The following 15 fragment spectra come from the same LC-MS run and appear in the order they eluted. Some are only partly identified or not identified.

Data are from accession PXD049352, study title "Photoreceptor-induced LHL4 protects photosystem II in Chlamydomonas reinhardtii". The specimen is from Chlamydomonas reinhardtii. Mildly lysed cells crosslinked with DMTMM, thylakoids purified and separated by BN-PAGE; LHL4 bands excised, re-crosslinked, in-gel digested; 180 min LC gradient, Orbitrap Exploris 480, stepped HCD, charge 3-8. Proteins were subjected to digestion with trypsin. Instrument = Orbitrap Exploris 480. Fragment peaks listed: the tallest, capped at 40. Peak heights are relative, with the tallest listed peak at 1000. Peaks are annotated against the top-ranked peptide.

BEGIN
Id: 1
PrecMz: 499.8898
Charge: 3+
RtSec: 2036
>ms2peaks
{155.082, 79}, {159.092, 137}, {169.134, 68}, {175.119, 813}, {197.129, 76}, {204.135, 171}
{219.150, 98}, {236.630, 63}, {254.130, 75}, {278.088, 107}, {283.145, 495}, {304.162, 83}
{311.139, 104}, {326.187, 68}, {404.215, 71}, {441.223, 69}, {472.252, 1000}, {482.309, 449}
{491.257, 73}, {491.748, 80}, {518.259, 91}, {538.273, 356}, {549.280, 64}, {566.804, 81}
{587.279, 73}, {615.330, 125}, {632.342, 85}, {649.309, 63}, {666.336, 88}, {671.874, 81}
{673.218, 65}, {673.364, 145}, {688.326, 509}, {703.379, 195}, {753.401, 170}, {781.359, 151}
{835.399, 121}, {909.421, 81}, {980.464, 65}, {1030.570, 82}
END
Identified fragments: [(175.119, "y1"), (304.162, "y2"), (441.223, "y3"), (538.273, "y4"), (666.336, "y5"), (781.359, "y6"), (909.421, "y7"), (980.464, "y8"), (649.309, "y5-NH3"), (159.092, "imm W")]
Best match: (ac)-AWM(ox)AAQDQPHER
Confidence: 70%
Other possibilities: (ac)-AW(ox)MAAQDQPHER 15%
The site of the modification is ambiguous.
From protein: Photosystem II D2 protein (psbD, P06007)
Protein positions: 327-338
Organism: Chlamydomonas reinhardtii

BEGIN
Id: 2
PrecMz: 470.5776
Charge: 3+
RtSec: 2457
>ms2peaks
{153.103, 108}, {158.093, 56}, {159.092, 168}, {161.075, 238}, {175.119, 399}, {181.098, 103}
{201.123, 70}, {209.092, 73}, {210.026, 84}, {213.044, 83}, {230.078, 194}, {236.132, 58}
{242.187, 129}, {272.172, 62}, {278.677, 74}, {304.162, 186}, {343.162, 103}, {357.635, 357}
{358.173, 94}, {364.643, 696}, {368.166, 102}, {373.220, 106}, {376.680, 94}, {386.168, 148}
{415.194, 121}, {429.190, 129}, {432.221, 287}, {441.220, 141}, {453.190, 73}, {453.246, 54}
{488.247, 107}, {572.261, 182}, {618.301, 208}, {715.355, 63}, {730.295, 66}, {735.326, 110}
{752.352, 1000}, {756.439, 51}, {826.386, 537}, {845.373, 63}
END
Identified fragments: [(175.119, "y1"), (304.162, "y2"), (432.221, "y3"), (618.301, "y4"), (715.355, "y5"), (826.386, "y6"), (242.187, "b2"), (236.132, "b4(2+)"), (158.093, "y1-NH3"), (415.194, "y3-NH3"), (453.246, "b4-H2O"), (343.162, "int NDI"), (358.173, "int KND"), (159.092, "imm W")]
Best match: LKNDIQ(-nh3)PWQER
Confidence: 40%
Other possibilities: LKN(-nh3)DIQPWQER 30%
The site of the modification is ambiguous.

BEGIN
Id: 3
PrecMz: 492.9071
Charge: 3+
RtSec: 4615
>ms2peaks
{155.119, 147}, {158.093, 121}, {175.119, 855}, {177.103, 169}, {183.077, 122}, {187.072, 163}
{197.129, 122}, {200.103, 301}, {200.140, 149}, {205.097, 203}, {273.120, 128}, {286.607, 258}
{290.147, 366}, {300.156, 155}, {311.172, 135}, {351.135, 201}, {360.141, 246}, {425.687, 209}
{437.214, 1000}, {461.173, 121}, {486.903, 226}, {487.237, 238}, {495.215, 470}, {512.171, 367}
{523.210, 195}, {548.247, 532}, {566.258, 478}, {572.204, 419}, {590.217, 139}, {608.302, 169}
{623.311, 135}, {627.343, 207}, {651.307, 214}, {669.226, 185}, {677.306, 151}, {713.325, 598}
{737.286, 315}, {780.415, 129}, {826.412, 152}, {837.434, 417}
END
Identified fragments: [(175.119, "y1"), (290.147, "y2"), (437.214, "y3"), (590.217, "y4"), (737.286, "y5"), (425.687, "y6(2+)"), (200.140, "b2"), (627.343, "b6"), (158.093, "y1-NH3"), (273.120, "y2-NH3"), (572.204, "y4-H2O"), (286.607, "y4-H2O(2+)"), (360.141, "y5-H2O(2+)"), (566.258, "y9-H2O(2+)"), (311.172, "b3-NH3"), (486.903, "prec-H2O(3+)"), (487.237, "prec-NH3(3+)"), (187.072, "int GE"), (200.103, "int AQ"), (300.156, "int LGE")]
Best match: KAQLGEIFEFDR plus an aluminium ion in place of three protons (+23.958 Da), site not determined
Confidence: 90%
From protein: Photosystem II CP47 reaction center protein (psbB, P37255)
Protein positions: 423-434
Organism: Chlamydomonas reinhardtii

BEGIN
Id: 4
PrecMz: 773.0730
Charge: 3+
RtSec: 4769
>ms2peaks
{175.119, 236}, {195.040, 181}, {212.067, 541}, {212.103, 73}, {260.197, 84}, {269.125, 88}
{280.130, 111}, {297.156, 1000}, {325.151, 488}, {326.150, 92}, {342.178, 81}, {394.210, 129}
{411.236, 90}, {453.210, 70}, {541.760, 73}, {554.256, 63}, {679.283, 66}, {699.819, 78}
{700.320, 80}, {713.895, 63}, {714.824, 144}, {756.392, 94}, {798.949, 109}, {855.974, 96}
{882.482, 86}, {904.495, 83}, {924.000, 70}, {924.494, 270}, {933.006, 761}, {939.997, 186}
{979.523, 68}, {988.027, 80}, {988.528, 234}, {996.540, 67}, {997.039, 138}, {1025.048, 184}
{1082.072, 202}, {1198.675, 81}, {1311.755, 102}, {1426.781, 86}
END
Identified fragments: [(175.119, "y1"), (882.482, "y14(2+)"), (939.997, "y15(2+)"), (996.540, "y16(2+)"), (1025.048, "y17(2+)"), (1082.072, "y18(2+)"), (269.125, "b3"), (326.150, "b4"), (554.256, "b6"), (988.027, "y16-NH3(2+)"), (997.039, "y16(2+) iso1")]
Best match: GPNGLDLNKLKNDIQPWQE(-h2o)R
Confidence: 20%
Other possibilities: GPNGLDLNKLKND(-h2o)IQPWQER 15%
The site of the modification is ambiguous.

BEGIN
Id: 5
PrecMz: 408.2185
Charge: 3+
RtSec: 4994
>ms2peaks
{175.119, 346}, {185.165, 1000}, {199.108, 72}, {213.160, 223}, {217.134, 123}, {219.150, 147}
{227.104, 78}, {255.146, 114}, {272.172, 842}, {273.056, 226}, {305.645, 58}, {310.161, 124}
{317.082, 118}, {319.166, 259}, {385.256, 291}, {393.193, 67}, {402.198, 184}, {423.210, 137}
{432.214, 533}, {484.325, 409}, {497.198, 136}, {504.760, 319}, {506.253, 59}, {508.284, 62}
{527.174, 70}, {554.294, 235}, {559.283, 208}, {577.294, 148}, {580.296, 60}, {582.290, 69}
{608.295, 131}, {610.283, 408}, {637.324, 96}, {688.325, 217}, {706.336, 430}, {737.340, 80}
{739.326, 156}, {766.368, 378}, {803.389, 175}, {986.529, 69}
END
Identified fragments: [(175.119, "y1"), (272.172, "y2"), (385.256, "y3"), (484.325, "y4"), (766.368, "y6"), (432.214, "y7(2+)"), (213.160, "b2"), (610.283, "b5"), (739.326, "b6"), (255.146, "y2-NH3"), (423.210, "y7-H2O(2+)"), (185.165, "a2"), (582.290, "a5"), (497.198, "int VFPE(al)"), (527.174, "int FPE(al)E")]
Best match: LVFPEEVLPR with an aluminium ion in place of three protons (+23.958 Da) (unlocalised)
Confidence: 90%
From protein: Photosystem II D2 protein (psbD, P06007)
Protein positions: 339-348
Organism: Chlamydomonas reinhardtii

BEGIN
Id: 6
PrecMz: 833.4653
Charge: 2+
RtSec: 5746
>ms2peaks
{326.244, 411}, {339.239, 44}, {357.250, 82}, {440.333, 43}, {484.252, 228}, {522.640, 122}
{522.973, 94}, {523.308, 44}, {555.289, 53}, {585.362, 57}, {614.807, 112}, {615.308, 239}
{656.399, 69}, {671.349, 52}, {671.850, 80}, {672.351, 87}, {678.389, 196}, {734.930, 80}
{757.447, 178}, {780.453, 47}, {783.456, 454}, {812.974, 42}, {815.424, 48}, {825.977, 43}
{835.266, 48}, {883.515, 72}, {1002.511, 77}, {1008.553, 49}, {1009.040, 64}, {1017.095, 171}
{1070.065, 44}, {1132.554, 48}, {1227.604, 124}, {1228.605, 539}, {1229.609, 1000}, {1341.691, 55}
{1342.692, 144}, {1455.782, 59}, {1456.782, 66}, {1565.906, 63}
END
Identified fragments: [(484.252, "y4"), (555.289, "y5"), (1227.604, "y11"), (326.244, "b3")]
Best match: VLILPEGFELAPPDR
Confidence: 75%

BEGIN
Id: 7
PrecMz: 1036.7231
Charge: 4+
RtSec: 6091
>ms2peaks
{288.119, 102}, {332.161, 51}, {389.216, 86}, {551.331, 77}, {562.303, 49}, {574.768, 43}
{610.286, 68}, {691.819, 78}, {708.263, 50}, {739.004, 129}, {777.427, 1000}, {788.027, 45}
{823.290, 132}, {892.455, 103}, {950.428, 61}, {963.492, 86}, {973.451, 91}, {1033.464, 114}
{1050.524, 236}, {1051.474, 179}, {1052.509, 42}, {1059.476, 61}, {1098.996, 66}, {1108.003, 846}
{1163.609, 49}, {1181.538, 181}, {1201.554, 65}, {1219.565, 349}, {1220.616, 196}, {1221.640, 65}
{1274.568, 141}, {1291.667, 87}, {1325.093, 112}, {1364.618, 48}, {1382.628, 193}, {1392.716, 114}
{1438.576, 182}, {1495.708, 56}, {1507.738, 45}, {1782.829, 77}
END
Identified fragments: [(551.331, "y4"), (777.427, "y6"), (389.216, "y6(2+)"), (892.455, "y7"), (963.492, "y8"), (1050.524, "y9"), (1163.609, "y10"), (1291.667, "y12"), (1392.716, "y13"), (1507.738, "y14"), (973.451, "y17(2+)"), (1059.476, "y19(2+)"), (1108.003, "y20(2+)"), (739.004, "y20(3+)"), (1181.538, "y21(2+)"), (788.027, "y21(3+)"), (1274.568, "y23(2+)"), (1325.093, "y24(2+)"), (562.303, "b5"), (950.428, "b9"), (1051.474, "b10"), (1219.565, "b12"), (1382.628, "b13"), (1495.708, "b14"), (1782.829, "b17"), (1098.996, "y20-H2O(2+)"), (1033.464, "b10-H2O"), (1201.554, "b12-H2O"), (1364.618, "b13-H2O"), (288.119, "int TGE"), (332.161, "int PFS"), (708.263, "int PGDYGW(diox)")]
Best match: FLGPFSEGDTPAYLTGEFPGDYGW(diox)DTAGLSADPETFKR
Confidence: 85%
Modified residues: dioxidation on W24
Intensity explained: 86%

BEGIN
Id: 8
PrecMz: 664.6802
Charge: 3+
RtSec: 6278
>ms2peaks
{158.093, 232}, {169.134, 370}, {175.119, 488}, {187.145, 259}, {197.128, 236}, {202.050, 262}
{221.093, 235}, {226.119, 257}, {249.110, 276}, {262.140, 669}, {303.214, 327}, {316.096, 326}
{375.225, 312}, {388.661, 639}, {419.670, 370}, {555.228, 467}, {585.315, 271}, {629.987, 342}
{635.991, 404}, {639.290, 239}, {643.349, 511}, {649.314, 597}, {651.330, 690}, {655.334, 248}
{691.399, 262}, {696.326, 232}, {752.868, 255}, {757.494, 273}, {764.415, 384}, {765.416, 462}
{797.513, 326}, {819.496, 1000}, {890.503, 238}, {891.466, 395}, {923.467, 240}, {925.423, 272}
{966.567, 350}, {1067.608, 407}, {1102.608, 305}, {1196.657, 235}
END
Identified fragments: no assignments
Best match: unassigned

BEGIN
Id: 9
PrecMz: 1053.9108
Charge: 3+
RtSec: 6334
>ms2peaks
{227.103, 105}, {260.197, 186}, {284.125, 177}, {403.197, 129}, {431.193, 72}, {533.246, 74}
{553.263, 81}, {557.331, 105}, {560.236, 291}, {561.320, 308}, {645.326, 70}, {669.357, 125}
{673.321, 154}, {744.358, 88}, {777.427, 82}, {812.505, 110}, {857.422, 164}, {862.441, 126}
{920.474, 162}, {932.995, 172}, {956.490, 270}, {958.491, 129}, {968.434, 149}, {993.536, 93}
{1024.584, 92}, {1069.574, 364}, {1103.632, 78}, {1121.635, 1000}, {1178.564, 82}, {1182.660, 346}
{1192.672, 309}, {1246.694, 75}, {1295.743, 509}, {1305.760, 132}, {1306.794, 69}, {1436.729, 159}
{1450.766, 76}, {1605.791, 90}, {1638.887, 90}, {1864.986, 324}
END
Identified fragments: [(260.197, "y2"), (557.331, "y5"), (812.505, "y7"), (1024.584, "y9"), (1121.635, "y10"), (561.320, "y10(2+)"), (1192.672, "y11"), (1305.760, "y12"), (1638.887, "y15"), (1864.986, "y17"), (932.995, "y17(2+)"), (669.357, "b6"), (857.422, "b8"), (956.490, "b9"), (1069.574, "b10"), (1182.660, "b11"), (1295.743, "b12"), (1450.766, "b27(2+)"), (1103.632, "y10-H2O"), (553.263, "b5-NH3"), (227.103, "int PE"), (284.125, "int PEG"), (431.193, "int PEGF"), (560.236, "int PEGFE"), (673.321, "int PEGFEL")]
Best match: (ac)-KGDLNVGMVLILPEGFELAPPDRVPAEIK
Confidence: 50%

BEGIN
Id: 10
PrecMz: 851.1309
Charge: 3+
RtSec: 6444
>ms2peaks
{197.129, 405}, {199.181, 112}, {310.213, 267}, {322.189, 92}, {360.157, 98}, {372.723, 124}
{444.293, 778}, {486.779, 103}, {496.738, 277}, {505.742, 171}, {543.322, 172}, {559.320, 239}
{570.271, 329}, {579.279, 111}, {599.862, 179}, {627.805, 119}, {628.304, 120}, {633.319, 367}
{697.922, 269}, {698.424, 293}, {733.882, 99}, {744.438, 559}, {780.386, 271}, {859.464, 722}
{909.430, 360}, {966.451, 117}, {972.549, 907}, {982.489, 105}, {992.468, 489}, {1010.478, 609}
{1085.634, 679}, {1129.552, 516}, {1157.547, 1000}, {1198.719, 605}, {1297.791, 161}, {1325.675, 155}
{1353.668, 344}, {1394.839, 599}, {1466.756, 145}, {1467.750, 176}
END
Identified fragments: [(444.293, "y4"), (559.320, "y5"), (744.438, "y6"), (372.723, "y6(2+)"), (859.464, "y7"), (972.549, "y8"), (486.779, "y8(2+)"), (1085.634, "y9"), (543.322, "y9(2+)"), (1198.719, "y10"), (599.862, "y10(2+)"), (1297.791, "y11"), (1394.839, "y12"), (697.922, "y12(2+)"), (633.319, "b5"), (780.386, "b6"), (909.430, "b7"), (1010.478, "b8"), (505.742, "b8(2+)"), (1157.547, "b9"), (579.279, "b9(2+)"), (627.805, "b10(2+)"), (1353.668, "b11"), (1466.756, "b12"), (733.882, "b12(2+)"), (992.468, "b8-H2O"), (496.738, "b8-H2O(2+)"), (570.271, "b9-H2O(2+)"), (982.489, "a8"), (1129.552, "a9"), (1325.675, "a11"), (197.129, "int PV"), (310.213, "int PVL"), (628.304, "b10(2+) iso1"), (698.424, "y12(2+) iso1"), (1467.750, "b12 iso1")]
Best match: RMPTFFETFPVLLLDK(cam)DGIVR
Confidence: 90%
Modified residues: carbamidomethylation on K16
Intensity explained: 97%
From protein: Photosystem II CP47 reaction center protein (psbB, P37255)
Protein positions: 358-378
Organism: Chlamydomonas reinhardtii

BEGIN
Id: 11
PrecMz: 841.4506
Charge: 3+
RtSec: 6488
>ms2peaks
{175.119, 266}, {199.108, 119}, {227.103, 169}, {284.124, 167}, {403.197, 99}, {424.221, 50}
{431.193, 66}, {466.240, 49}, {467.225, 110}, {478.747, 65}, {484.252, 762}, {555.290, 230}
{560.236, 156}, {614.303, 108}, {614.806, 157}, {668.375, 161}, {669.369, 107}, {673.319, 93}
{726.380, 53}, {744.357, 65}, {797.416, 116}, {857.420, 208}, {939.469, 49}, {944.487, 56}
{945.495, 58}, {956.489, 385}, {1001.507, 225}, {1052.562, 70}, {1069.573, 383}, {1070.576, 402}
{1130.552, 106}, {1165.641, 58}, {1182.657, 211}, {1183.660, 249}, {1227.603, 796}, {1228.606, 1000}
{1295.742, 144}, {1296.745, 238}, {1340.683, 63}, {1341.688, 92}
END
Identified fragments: [(175.119, "y1"), (484.252, "y4"), (555.290, "y5"), (668.375, "y6"), (797.416, "y7"), (944.487, "y8"), (1001.507, "y9"), (1130.552, "y10"), (1227.603, "y11"), (614.303, "y11(2+)"), (1340.683, "y12"), (726.380, "b7"), (857.420, "b8"), (956.489, "b9"), (478.747, "b9(2+)"), (1069.573, "b10"), (1182.657, "b11"), (1295.742, "b12"), (466.240, "y4-H2O"), (467.225, "y4-NH3"), (939.469, "b9-NH3"), (1165.641, "b11-NH3"), (199.108, "int PE-CO"), (227.103, "int PE"), (284.124, "int PEG"), (431.193, "int PEGF"), (560.236, "int PEGFE"), (673.319, "int PEGFEL"), (614.806, "y11(2+) iso1"), (945.495, "y8 iso1"), (1070.576, "b10 iso1"), (1183.660, "b11 iso1"), (1228.606, "y11 iso1"), (1341.688, "y12 iso1")]
Best match: (ac)-KGDLNVGMVLILPEGFELAPPDR
Confidence: 60%

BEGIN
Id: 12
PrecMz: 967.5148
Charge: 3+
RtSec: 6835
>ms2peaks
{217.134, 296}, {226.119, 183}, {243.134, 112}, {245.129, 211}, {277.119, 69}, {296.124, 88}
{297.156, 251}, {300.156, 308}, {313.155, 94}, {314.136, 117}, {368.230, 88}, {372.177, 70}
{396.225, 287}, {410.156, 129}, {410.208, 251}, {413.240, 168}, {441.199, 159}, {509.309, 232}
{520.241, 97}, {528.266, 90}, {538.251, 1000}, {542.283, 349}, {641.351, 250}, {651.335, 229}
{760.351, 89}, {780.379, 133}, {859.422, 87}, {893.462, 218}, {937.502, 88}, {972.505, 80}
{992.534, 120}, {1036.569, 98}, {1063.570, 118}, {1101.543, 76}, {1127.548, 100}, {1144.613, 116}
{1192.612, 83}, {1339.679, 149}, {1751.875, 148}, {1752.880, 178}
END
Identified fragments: [(538.251, "y4"), (651.335, "y5"), (780.379, "y6"), (893.462, "y7"), (992.534, "y8"), (1063.570, "y9"), (1192.612, "y10"), (1339.679, "y11"), (1751.875, "y15"), (300.156, "b3"), (413.240, "b4"), (542.283, "b5"), (641.351, "b6"), (937.502, "b9"), (1036.569, "b10"), (520.241, "y4-H2O"), (226.119, "int PQ"), (243.134, "int EI"), (277.119, "int FE"), (296.124, "int PDT-H2O"), (297.156, "int PQA"), (314.136, "int PDT"), (372.177, "int EIE"), (396.225, "int VPQA"), (509.309, "int PQAVL"), (1752.880, "y15 iso1")]
Best match: AVEIEVPQAVLPDTVFEAVIELP(ox)YDK
Confidence: 55%

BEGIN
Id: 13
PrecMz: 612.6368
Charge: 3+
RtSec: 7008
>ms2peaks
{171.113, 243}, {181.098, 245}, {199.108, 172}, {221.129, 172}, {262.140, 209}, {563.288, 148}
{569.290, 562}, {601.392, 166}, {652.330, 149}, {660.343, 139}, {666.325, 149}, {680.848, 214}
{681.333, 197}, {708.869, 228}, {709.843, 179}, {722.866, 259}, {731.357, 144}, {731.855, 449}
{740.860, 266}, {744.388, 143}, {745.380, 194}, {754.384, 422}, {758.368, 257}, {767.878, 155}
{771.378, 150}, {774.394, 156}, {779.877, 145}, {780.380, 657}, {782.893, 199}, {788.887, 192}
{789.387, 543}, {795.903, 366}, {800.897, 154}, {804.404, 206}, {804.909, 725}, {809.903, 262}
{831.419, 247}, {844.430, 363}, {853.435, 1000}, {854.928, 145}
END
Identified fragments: [(262.140, "y2"), (601.392, "y5"), (804.404, "y13(2+)"), (745.380, "y12-NH3(2+)"), (795.903, "y13-NH3(2+)"), (844.430, "y14-NH3(2+)")]
Best match: MPTFFETFPVLLLDK with a calcium ion in place of two protons (+37.947 Da) (unlocalised)
Confidence: 35%

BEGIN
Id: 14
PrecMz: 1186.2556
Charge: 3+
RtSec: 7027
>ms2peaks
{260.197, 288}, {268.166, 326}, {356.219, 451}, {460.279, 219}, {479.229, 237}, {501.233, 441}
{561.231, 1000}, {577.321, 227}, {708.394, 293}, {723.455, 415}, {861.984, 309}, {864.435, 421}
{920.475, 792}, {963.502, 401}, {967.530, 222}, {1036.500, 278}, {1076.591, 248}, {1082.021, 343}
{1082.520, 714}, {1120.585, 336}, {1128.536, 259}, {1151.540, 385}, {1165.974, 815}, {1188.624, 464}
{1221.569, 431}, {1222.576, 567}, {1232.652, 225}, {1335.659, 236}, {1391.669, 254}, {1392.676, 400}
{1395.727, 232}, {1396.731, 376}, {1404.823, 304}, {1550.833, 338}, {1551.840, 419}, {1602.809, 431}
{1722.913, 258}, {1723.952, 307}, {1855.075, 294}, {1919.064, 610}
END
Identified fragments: [(260.197, "y2"), (460.279, "y4"), (708.394, "y6"), (920.475, "y8"), (1221.569, "y11"), (1391.669, "y13"), (1232.652, "b13"), (1395.727, "b14"), (1222.576, "y11 iso1"), (1392.676, "y13 iso1"), (1396.731, "b14 iso1")]
Best match: VNGGPLGE(-h2o)GLDKLYPGGSFDPLGLADDPDTFAELK
Confidence: 20%
Other possibilities: VNGGPLGEGLD(-h2o)KLYPGGSFDPLGLADDPDTFAELK 10%
The site of the modification is ambiguous.

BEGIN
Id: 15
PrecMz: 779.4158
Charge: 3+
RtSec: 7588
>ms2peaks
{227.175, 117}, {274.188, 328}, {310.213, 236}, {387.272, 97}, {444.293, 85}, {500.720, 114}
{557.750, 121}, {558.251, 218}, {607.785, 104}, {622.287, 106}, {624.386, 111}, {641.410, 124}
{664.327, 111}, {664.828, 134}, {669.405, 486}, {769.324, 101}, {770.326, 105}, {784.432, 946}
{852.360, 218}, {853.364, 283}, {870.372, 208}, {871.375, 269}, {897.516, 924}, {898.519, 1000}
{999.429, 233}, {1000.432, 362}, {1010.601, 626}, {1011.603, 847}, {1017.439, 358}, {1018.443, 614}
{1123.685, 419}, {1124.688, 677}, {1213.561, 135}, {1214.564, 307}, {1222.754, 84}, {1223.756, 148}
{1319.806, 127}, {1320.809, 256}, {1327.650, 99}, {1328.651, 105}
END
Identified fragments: no assignments
Best match: unknown